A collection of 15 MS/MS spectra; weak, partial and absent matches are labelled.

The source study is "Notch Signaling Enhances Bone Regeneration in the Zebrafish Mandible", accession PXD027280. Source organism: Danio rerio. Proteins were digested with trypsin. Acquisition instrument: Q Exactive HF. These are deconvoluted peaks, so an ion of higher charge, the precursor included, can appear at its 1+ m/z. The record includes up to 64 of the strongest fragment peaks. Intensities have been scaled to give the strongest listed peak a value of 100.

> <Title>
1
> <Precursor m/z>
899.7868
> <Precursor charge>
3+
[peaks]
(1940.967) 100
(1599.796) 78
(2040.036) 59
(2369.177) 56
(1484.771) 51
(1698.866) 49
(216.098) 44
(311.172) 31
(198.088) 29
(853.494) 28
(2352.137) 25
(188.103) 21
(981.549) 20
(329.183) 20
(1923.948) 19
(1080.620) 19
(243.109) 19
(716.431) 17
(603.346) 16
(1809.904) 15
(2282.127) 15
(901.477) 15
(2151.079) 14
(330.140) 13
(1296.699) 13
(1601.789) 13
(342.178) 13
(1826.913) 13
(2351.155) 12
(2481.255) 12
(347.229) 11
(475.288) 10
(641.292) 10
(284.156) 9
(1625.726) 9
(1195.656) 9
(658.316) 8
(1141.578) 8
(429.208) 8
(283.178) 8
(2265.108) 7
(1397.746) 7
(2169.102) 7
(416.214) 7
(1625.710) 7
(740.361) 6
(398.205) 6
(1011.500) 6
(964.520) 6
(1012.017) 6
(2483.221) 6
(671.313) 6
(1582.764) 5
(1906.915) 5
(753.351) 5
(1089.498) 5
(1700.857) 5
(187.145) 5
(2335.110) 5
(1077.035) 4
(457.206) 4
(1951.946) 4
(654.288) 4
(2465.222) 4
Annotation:
- y3 +SIK, 347.229
- y4 +Q, 475.288
- y5 +Q, 603.346
- y6 +L, 716.431
- y7 +H, 853.494
- y8 +Q, 981.549
- y9 +V, 1080.620
- y10 +D, 1195.656
- y11 +T, 1296.699
- y12 +T, 1397.746
- y13 +S, 1484.771
- y14 +D, 1599.796
- y15 +V, 1698.866
- y16 +Q, 1826.913
- y17 +N, 1940.967
- y18 +V, 2040.036
- y20 +NQ, 2282.127
- y20++, 1141.578
- y21 +S, 2369.177
- b2 +NT, 216.098
- b3 +I, 329.183
- b4 +S, 416.214
- b6 +NQ, 658.316
- y8-NH3, 964.520
- y14-NH3, 1582.764
- y16-NH3, 1809.904
- y17-NH3, 1923.948
- y18-NH3++, 1012.017
- y19-NH3, 2151.079
- y20-NH3, 2265.108
- y21-NH3, 2352.137
- y22-NH3, 2465.222
- b2-H2O, 198.088
- b3-H2O, 311.172
- b4-H2O, 398.205
- b6-NH3, 641.292
- b7-NH3, 740.361
- a2, 188.103
- internal NQ, 243.109
- internal SNQ, 330.140
- internal NQV, 342.178
- internal SNQV, 429.208
- internal NQVD, 457.206
Peptide call: NTISNQVNQVDSTTDVQHLQQSIK, probability 99%
From protein: Ribosome-binding protein 1a (rrbp1a, B8A4D7)
Protein positions: 853-876
Neutral mass: 2696.339 Da
Residues whose order the peaks leave open: N1-T2, N5-Q6, S22-K24

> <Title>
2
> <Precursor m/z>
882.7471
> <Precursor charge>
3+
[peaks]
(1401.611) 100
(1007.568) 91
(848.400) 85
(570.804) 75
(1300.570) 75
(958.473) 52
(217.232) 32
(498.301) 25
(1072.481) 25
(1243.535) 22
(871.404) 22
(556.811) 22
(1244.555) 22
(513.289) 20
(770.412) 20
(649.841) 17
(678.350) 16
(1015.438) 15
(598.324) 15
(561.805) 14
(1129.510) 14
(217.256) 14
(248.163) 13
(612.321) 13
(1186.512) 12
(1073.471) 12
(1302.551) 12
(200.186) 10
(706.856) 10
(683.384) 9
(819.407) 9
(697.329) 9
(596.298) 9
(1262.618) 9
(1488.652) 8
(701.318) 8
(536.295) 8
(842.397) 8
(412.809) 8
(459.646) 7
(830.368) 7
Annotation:
- y2 +TK, 248.163
- y6, 596.298
- y7 +T, 697.329
- y9 +SS, 871.404
- y11 +GS, 1015.438
- y12 +G, 1072.481
- y13 +G, 1129.510
- y14 +G, 1186.512
- y15 +G, 1243.535
- y16 +G, 1300.570
- b4, 498.301
- b7 +GGA, 683.384
- b8 +S, 770.412
Peptide call: RLLDGGASSMISTGGGGGGGSSSTSSSSTK, probability 90%
From protein: Keratin 15 (krt15, B0UYS0)
Protein positions: 409-438
Neutral mass: 2645.219 Da
Residues whose order the peaks leave open: R1-D4, G5-A7, S9-G14, G20-S21, T29-K30

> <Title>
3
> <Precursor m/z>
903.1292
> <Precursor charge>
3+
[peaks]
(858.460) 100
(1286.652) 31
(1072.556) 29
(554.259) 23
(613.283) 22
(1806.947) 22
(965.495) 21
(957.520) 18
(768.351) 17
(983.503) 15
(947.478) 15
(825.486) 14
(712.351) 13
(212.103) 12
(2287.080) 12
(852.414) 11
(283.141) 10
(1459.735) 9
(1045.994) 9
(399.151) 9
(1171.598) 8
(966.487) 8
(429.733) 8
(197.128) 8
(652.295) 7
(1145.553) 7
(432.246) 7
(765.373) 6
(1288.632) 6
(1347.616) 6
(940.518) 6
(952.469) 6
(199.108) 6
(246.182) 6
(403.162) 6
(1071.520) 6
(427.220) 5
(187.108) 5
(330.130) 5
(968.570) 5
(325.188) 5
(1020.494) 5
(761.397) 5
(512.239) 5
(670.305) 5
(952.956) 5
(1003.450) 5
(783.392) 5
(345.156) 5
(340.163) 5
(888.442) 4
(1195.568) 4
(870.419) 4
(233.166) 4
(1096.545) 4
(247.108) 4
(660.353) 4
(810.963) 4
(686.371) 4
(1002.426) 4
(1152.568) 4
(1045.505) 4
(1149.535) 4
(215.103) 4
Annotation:
- y2 +VK, 246.182
- y4 +AD, 432.246
- y6 +LD, 660.353
- y7 +T, 761.397
- y8 +P, 858.460
- y8++, 429.733
- y9 +V, 957.520
- y10 +D, 1072.556
- y12 +DV, 1286.652
- b7, 670.305
- b8 +L, 783.392
- b9 +S, 870.419
- b10 +L, 983.503
- y26-H2O++, 1288.632
- b7-H2O, 652.295
- b8-H2O, 765.373
- b9-H2O, 852.414
- b10-H2O, 965.495
- internal VD-CO, 187.108
- internal VP, 197.128
- internal TP, 199.108
- internal PN, 212.103
- internal VD, 215.103
- internal PNA, 283.141
- internal LPN, 325.188
- internal DVD, 330.130
- internal PNAG, 340.163
- internal PDAD, 399.151
- internal PTLD, 427.220
- internal PDADL, 512.239
- internal PNAGVD, 554.259
- internal PTLDAD, 613.283
Peptide call: IGTPDADLSLPNAGVDVDVPTLDADVK, probability 99%
From protein: Neuroblast differentiation-associated protein AHNAK (si:ch211-125o16.4, A0A8M2B557)
Protein positions: 1324-1350
Neutral mass: 2706.366 Da
Residues whose order the peaks leave open: I1-D7, P11-V15, D16-V17, L22-D23, A24-D25, V26-K27

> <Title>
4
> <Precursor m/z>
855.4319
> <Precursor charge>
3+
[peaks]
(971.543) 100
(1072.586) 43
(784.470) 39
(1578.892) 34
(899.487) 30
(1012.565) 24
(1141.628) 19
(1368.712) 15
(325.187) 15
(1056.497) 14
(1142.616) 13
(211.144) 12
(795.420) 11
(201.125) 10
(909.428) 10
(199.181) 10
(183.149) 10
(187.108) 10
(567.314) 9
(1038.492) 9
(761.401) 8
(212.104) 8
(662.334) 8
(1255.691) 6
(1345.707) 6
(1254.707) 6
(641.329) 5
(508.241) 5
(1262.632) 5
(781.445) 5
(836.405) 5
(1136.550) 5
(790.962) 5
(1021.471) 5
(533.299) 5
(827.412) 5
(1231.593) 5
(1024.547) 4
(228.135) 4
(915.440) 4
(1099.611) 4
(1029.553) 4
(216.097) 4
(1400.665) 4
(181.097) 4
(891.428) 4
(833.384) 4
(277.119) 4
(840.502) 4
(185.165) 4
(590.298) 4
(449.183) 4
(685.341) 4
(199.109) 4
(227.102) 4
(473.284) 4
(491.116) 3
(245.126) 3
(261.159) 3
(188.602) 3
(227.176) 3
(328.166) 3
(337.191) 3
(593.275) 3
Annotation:
- y6, 662.334
- y7 +V, 761.401
- y9 +PL, 971.543
- y10 +T, 1072.586
- y13 +SSV, 1345.707
- b2 +VS, 187.108
- b5 +ASY, 508.241
- b9, 909.428
- b10 +F, 1056.497
- b9-H2O, 891.428
- b10-H2O, 1038.492
Peptide call: VSASYSSNLFYSSVTPLVEGTEVK, probability 90%
From protein: Integrin alpha-2 isoform X1 (itga2.2, F1QC06)
Protein positions: 846-869
Neutral mass: 2563.274 Da
Residues whose order the peaks leave open: V1-S2, A3-Y5, S6-L9, S12-V14, P16-L17, E19-K24

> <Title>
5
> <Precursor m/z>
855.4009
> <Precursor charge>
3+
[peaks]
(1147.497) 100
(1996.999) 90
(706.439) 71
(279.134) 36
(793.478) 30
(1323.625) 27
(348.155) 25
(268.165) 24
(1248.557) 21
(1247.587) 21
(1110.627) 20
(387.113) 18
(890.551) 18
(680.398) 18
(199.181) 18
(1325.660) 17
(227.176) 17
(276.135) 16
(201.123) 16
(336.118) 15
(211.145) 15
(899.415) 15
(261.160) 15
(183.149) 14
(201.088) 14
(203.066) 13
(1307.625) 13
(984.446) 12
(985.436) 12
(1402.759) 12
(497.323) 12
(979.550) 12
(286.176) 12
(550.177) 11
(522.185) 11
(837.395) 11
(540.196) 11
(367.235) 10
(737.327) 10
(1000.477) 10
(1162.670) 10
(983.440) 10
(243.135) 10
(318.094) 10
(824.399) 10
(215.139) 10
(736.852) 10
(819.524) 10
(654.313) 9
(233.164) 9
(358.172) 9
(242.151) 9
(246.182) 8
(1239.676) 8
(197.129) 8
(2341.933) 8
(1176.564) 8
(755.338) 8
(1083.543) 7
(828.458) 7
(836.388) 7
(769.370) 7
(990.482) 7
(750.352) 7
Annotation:
- y2 +VK, 246.182
- y6, 680.398
- y7 +I, 793.478
- y8 +W, 979.550
- y18, 1996.999
- b2 +SD, 203.066
- b3 +D, 318.094
- y18-NH3++, 990.482
- b4-H2O, 387.113
- b5-H2O, 550.177
- internal ITA-H2O, 268.165
- internal ITA, 286.176
- internal SYP, 348.155
Peptide call: SDDSYPPYANEGTSTWITAYVVK, probability 90%
Neutral mass: 2563.181 Da
Residues whose order the peaks leave open: S1-D2, S4-Y5, P6-T15, T18-V21, V22-K23

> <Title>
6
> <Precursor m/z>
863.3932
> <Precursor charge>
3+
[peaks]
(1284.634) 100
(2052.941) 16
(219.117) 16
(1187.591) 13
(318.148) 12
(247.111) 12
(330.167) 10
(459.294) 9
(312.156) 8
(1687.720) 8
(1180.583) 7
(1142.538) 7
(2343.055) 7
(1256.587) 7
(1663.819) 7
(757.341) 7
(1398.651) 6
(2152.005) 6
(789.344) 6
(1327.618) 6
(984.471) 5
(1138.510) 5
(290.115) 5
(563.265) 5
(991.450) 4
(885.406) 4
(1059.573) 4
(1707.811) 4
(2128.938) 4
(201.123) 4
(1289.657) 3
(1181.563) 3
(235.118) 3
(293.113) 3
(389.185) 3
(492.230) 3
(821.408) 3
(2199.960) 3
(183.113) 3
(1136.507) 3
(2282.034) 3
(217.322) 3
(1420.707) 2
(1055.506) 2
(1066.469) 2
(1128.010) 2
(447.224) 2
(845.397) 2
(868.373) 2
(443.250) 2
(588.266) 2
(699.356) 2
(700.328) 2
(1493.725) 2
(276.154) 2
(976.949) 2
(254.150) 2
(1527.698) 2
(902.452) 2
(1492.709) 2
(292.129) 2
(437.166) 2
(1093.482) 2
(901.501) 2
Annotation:
- y4, 459.294
- y9, 901.501
- y11 +SA, 1059.573
- y13 +TE, 1289.657
- y14 +M, 1420.707
- y17 +SEA, 1707.811
- y20 +TDE, 2052.941
- y21 +V, 2152.005
- b4, 437.166
- y17-H2O++, 845.397
- b3-H2O, 290.115
Peptide call: GSYEVTDESEAMTESASGVAQPSKK, probability 90%
From protein: AHNAK nucleoprotein (ahnak, F1QZ50)
Protein positions: 6363-6387
Neutral mass: 2587.158 Da
Residues whose order the peaks leave open: G1-E4, T6-E8, S9-A11, T13-E14, S15-A16, S17-Q21, P22-K25

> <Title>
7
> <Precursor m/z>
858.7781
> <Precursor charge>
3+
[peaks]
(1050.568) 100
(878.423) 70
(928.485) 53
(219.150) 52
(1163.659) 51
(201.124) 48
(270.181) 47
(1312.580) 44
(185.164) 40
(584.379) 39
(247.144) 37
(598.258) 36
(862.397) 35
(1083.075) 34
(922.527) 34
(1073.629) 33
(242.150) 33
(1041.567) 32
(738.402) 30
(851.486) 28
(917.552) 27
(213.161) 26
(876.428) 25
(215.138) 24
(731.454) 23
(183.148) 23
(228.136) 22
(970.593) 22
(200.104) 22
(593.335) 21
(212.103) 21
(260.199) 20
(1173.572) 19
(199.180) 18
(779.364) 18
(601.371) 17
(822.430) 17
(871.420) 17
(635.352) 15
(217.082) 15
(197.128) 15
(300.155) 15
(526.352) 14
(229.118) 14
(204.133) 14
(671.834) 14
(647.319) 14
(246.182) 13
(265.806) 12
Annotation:
- y2 +VK, 246.182
- y6, 738.402
- y7 +L, 851.486
- y8 +A, 922.527
- y9 +Q, 1050.568
- y10 +L, 1163.659
- b3 +GIG, 228.136
- b14, 1312.580
Peptide call: GIGGGYGSTQSTM[Oxidation]VVLQALSEYLVK, probability 90%
Neutral mass: 2573.312 Da
Residues whose order the peaks leave open: G1-G3, G4-V14, S20-L23, V24-K25

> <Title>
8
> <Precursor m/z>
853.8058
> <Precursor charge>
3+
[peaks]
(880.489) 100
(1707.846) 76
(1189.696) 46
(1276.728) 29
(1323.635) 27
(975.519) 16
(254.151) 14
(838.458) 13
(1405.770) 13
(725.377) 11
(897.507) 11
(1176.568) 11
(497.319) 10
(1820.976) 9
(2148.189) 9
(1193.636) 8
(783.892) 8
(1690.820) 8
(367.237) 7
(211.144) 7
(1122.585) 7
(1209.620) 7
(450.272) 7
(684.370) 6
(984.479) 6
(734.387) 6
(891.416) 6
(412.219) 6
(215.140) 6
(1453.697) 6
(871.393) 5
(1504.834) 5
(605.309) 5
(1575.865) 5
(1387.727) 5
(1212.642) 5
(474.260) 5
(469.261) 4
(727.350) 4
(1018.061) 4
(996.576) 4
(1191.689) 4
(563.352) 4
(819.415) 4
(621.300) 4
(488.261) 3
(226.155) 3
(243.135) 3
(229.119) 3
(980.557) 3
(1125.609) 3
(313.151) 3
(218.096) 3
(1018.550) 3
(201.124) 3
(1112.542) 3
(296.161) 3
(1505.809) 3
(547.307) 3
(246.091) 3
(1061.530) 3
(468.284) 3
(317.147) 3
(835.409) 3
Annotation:
- y5, 547.307
- y6 +H, 684.370
- y8 +PV, 880.489
- y11 +PLV, 1189.696
- y12 +S, 1276.728
- y13 +E, 1405.770
- y14 +V, 1504.834
- y15 +A, 1575.865
- y18 +SSA, 1820.976
- y20++ +TI, 1018.061
- y21 +L, 2148.189
- b4, 313.151
- b5 +V, 412.219
- internal PGV, 254.151
- internal SSAA, 317.147
- internal PGVL, 367.237
- internal PGVLT, 468.284
- internal PVHSEA, 621.300
Peptide call: ASPGVLTISSAAVESPLVPVHSEAIK, probability 90%
From protein: Plectin isoform X1 (plecb, A0A8M9PDC8)
Protein positions: 241-266
Neutral mass: 2558.396 Da
Residues whose order the peaks leave open: A1-G4, T7-I8, S9-A11, P16-V18, P19-V20, S22-K26

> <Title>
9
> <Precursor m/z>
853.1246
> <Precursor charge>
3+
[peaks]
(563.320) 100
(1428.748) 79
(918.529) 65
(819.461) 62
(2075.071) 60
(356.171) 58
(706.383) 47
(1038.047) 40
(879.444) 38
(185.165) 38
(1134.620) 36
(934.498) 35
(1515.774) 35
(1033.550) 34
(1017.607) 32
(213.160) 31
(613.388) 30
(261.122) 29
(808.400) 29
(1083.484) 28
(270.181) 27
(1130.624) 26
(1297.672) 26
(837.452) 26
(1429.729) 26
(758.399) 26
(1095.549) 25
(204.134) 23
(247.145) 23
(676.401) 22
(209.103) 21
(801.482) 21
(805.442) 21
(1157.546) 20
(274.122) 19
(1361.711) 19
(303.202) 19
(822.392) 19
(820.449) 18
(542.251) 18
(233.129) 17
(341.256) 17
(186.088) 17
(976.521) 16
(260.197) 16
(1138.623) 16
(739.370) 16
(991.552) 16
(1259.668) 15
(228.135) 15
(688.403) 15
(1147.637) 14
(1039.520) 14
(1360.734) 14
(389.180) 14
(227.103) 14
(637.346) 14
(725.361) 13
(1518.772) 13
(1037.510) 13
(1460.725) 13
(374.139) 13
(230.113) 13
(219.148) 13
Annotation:
- y12, 1428.748
- y13 +S, 1515.774
- y13++, 758.399
- y18, 2075.071
- y18++, 1038.047
- b2 +LV, 213.160
- b3 +G, 270.181
- b6-NH3, 563.320
- a2, 185.165
Peptide call: LVGVNPYSVLSPQDITNKWEAVK, probability 60% / another sequence or form, probability 40%
Neutral mass: 2556.352 Da

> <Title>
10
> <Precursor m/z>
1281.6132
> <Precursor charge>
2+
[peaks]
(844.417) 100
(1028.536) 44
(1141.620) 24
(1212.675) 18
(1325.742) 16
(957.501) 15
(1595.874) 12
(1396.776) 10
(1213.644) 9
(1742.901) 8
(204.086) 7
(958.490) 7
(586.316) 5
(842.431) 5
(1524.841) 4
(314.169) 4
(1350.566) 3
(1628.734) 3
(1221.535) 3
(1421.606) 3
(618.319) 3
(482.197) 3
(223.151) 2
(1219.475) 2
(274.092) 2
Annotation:
- y5, 618.319
- y7 +PE, 844.417
- y8 +I, 957.501
- y9 +A, 1028.536
- y10 +I, 1141.620
- y12 +LA, 1325.742
- y13 +A, 1396.776
- y14 +Q, 1524.841
- y15 +A, 1595.874
- b12, 1350.566
- b13 +A, 1421.606
- b11-H2O, 1219.475
Peptide call: ESC[Carbamidomethyl]AENEFAQALAIAIPEESLNR, probability 90%
From protein: MICOS complex subunit MIC60 (immt, Q6PFS4)
Protein positions: 602-624
Neutral mass: 2561.212 Da
Residues whose order the peaks leave open: E1-F8, P17-E18, E19-R23

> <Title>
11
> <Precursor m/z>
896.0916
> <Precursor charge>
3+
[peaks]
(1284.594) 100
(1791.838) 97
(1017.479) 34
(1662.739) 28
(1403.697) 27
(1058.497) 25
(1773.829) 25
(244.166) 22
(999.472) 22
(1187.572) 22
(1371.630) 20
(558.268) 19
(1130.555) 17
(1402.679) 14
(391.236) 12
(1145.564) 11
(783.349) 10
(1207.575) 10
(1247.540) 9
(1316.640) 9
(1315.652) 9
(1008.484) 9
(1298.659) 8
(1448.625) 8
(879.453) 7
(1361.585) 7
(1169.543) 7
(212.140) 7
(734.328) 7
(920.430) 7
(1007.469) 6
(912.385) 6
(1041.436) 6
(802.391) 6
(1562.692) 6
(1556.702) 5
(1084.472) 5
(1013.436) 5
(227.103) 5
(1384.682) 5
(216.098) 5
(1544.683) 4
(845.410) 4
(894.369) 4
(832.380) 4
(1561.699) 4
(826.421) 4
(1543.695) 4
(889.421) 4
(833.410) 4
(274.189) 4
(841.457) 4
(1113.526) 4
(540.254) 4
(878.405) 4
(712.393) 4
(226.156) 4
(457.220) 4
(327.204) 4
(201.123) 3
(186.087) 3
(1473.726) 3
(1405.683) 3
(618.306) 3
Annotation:
- y2 +PK, 244.166
- y3 +F, 391.236
- y7, 841.457
- y9 +GC[Carbamidomethyl], 1058.497
- y11 +PE, 1284.594
- y12 +S, 1371.630
- y14 +GQ, 1556.702
- b4, 457.220
- b5 +T, 558.268
- b7 +PF, 802.391
- b8 +S, 889.421
- b9 +Q, 1017.479
- b10 +L, 1130.555
- b11 +G, 1187.572
- b12 +Q, 1315.652
- b13 +S, 1402.679
- y2-H2O, 226.156
- y10-H2O, 1169.543
- y18-H2O++, 1007.469
- b5-H2O, 540.254
- b9-H2O, 999.472
- b10-NH3, 1113.526
- b13-H2O, 1384.682
- internal GQ, 186.087
- internal SQ, 216.098
- internal PE, 227.103
Peptide call: ATFHTPFSQLGQSPEGC[Carbamidomethyl]SSYLFPK, probability 99%
From protein: Enoyl-CoA delta isomerase 2 (eci2, A0A8M1N0S4)
Protein positions: 264-287
Neutral mass: 2685.253 Da
Residues whose order the peaks leave open: A1-H4, P6-F7, P14-E15, G16-C17, S18-L21, P23-K24

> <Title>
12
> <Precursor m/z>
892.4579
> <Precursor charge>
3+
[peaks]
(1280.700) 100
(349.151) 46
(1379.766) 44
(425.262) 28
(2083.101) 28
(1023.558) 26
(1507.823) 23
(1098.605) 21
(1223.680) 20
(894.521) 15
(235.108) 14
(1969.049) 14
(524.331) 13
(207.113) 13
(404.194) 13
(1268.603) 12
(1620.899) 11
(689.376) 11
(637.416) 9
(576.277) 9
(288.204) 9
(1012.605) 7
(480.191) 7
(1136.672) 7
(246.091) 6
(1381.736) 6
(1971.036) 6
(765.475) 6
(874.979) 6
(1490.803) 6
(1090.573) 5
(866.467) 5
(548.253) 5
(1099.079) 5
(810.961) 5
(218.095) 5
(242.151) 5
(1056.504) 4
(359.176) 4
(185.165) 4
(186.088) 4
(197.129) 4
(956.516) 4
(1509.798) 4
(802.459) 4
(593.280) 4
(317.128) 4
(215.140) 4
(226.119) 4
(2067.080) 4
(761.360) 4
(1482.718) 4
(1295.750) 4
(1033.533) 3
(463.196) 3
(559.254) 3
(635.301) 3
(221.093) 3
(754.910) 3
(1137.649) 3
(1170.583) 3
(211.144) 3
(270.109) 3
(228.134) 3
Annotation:
- y2 +LR, 288.204
- y3 +H, 425.262
- y4 +V, 524.331
- y5 +L, 637.416
- y6 +Q, 765.475
- y7 +E, 894.521
- y8 +E, 1023.558
- y10 +SL, 1223.680
- y11 +G, 1280.700
- y12 +V, 1379.766
- y13 +Q, 1507.823
- y14 +L, 1620.899
- y14++, 810.961
- y15++ +Q, 874.979
- y16++ +Y, 956.516
- y17 +G, 1969.049
- y18 +N, 2083.101
- y19++ +L, 1098.605
- b2 +YA, 235.108
- b3 +N, 349.151
- b4 +M, 480.191
- b5 +L, 593.280
- y13-NH3, 1490.803
- y15-NH3++, 866.467
- y18-NH3++, 1033.533
- a2, 207.113
- internal AN, 186.088
- internal NM-CO, 218.095
- internal GY, 221.093
- internal LN, 228.134
- internal QL, 242.151
- internal NM, 246.091
- internal ANM, 317.128
- internal NML, 359.176
- internal NGYQ, 463.196
Peptide call: YANMLNGYQLQVGSLEEQLVHLR, probability 99%
From protein: Keratin 17 (krt17, Q1LXJ1)
Protein positions: 324-346
Neutral mass: 2674.352 Da
Residues whose order the peaks leave open: Y1-A2, S14-L15, L22-R23

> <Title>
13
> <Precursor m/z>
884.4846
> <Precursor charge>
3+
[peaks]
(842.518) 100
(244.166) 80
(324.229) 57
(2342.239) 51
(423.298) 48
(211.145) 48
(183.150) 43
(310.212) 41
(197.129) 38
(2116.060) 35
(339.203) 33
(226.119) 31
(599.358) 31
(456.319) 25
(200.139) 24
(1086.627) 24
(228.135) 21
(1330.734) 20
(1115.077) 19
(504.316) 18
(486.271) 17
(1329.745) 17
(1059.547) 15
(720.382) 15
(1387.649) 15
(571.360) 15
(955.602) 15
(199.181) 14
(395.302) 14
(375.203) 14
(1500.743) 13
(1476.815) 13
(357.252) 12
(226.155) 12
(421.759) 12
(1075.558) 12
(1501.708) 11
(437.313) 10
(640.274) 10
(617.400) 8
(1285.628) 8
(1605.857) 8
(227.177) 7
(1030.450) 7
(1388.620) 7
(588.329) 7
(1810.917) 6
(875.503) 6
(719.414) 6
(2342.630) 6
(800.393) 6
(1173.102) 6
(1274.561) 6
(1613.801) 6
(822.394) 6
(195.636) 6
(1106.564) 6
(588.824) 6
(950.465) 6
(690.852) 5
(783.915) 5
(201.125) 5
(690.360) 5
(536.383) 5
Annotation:
- y2 +PK, 244.166
- y3 +L, 357.252
- y4 +F, 504.316
- y5 +I, 617.400
- y7 +PQ, 842.518
- y7++, 421.759
- y8 +L, 955.602
- y9 +M, 1086.627
- y11 +GW, 1329.745
- y12 +F, 1476.815
- y13 +E, 1605.857
- y18, 2116.060
- y19++ +I, 1115.077
- y20 +L, 2342.239
- b2 +VP, 197.129
- b3 +I, 310.212
- b4 +L, 423.298
- b5 +I, 536.383
- b11++, 588.329
- b13++ +FG, 690.360
- y2-H2O, 226.155
- y19-NH3++, 1106.564
- a4, 395.302
- internal PI-CO, 183.150
- internal IL-CO, 199.181
- internal PI, 211.145
- internal PQ, 226.119
- internal IL, 227.177
- internal PIL, 324.229
- internal LPQ, 339.203
- internal PILI, 437.313
- internal PQIF, 486.271
- internal PQIFL, 599.358
Peptide call: VPILIGTTNHEFGWMLPQIFLPK, probability 99%
From protein: Carboxylic ester hydrolase (ces2a, Q08BF1)
Protein positions: 336-358
Neutral mass: 2650.432 Da
Residues whose order the peaks leave open: V1-P2, G6-H10, P17-Q18, P22-K23

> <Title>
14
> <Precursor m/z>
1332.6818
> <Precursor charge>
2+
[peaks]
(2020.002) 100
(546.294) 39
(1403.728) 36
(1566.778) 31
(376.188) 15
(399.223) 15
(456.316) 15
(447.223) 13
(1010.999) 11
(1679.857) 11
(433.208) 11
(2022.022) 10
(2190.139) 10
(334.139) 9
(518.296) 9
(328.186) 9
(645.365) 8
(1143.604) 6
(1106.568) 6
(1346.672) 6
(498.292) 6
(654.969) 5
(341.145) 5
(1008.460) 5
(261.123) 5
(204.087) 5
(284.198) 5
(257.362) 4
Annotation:
- y12, 1346.672
- y13 +G, 1403.728
- y14 +Y, 1566.778
- y15 +L, 1679.857
- y18 +PEN, 2020.002
- y20 +AV, 2190.139
- b3 +FDL, 376.188
- b5 +VA, 546.294
- b6 +V, 645.365
- a5, 518.296
- internal LVA, 284.198
- internal DLV, 328.186
- internal PEN, 341.145
- internal DLVA, 399.223
Peptide call: FDLVAVPENLYGGFYTGDAYLVLK, probability 90%
From protein: Gelsolin (gsna, A0A8M9P366)
Protein positions: 24-47
Neutral mass: 2663.349 Da
Residues whose order the peaks leave open: F1-L3, P7-N9, G13-K24

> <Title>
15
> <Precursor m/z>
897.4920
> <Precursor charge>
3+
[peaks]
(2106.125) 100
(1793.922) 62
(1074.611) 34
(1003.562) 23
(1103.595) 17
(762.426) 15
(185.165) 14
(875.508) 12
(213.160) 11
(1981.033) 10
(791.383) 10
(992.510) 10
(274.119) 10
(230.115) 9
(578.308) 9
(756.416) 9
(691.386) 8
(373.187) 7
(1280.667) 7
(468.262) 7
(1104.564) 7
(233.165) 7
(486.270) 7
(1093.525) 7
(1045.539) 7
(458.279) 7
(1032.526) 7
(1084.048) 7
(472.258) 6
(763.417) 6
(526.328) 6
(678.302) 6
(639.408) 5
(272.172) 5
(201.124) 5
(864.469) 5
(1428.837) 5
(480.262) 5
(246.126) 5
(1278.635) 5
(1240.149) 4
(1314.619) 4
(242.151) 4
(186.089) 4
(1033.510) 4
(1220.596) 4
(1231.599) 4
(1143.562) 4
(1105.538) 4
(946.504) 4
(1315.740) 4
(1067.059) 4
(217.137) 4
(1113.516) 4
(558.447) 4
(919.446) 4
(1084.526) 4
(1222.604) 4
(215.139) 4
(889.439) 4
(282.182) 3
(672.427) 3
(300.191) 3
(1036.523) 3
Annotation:
- y5, 578.308
- y6 +I, 691.386
- y7 +A, 762.426
- y8 +L, 875.508
- y10 +GA, 1003.562
- y11 +A, 1074.611
- y13 +QL, 1315.740
- y14 +L, 1428.837
- y20, 2106.125
- y24+++, 864.469
- b2 +VL, 213.160
- b3 +S, 300.191
- b4 +W, 486.270
- b3-H2O, 282.182
- b4-H2O, 468.262
- a2, 185.165
- a4, 458.279
- internal AN, 186.089
- internal LS, 201.124
- internal QL, 242.151
- internal SW-CO, 246.126
- internal SW, 274.119
- internal SWV, 373.187
Peptide call: VLSWVPSNNHQLQLAGALAIANFAR, probability 99%
From protein: Rap1 GTPase-GDP dissociation stimulator 1 isoform X1 (rap1gds1, A0AC58G1P4)
Protein positions: 321-345
Neutral mass: 2689.454 Da
Residues whose order the peaks leave open: P6-Q11, Q13-L14, G16-A17, A21-R25